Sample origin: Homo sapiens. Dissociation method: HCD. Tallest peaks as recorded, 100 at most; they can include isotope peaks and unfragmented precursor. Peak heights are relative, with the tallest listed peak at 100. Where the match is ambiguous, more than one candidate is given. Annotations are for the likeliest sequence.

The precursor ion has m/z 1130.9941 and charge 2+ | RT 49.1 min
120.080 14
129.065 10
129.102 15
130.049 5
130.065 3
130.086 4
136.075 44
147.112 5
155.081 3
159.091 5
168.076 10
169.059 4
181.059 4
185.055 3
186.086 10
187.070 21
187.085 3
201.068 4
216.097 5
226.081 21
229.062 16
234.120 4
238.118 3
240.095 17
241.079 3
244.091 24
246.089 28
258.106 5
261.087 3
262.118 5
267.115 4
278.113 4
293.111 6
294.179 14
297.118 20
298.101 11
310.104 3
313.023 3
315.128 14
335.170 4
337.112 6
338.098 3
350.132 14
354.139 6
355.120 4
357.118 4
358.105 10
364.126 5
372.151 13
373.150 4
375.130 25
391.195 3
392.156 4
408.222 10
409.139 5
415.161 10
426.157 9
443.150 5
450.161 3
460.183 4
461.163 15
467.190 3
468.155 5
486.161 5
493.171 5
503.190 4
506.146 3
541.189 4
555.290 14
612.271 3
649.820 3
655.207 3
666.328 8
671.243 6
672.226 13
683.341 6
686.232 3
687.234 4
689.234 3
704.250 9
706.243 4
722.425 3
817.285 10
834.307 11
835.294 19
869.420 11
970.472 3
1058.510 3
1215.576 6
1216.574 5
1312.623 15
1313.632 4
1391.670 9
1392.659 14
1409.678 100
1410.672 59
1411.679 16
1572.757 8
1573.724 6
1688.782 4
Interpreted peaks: y12 1409.678, y12 M+1 1410.672, immonium Y 136.075, b2 246.089, b3 375.130, internal NE 244.091, internal NE-18 226.081, internal GE 187.070, internal EQG-18 297.118, b7-17 835.294, internal EQ-18 240.095, y12 M+2 1411.679, b2-17 229.062, y1-18 129.102, y11 1312.623, y2 294.179, internal EQG 315.128, internal GEY 350.132, immonium F 120.080, y4 555.290, y12-17 1392.659, b6-17 672.226, internal NEQ 372.151, y6 869.420, b7-18 834.307, internal QG 186.086, y3 408.222, b3-17 358.105, y12-18 1391.670, y5-17 666.328, internal EY 293.111, internal NEQ-18 354.139, y10 1215.576, y5 683.341, b6-18 671.243, y1 147.112, y10 M+1 1216.574, internal FN 262.118, b4-17 486.161, internal EQ 258.106, immonium W 159.091, internal NE-28 216.097, y11 M+1 1313.632, b3-18 357.118, internal GE-18 169.059, internal FN-28 234.120, y1-17 130.086, b4 503.190, y3-17 391.195, y7 970.472, internal PG 155.081
Top candidate: MNEQGEYPPGTSTWQFNFK
Certainty: high
Modifications: none; Chemical formula: C102H141N25O32S; Bond coverage: 13 of 18; Taxon: Homo sapiens; Residues the ladder does not order: M1-N2, G5-Y7, G10-S12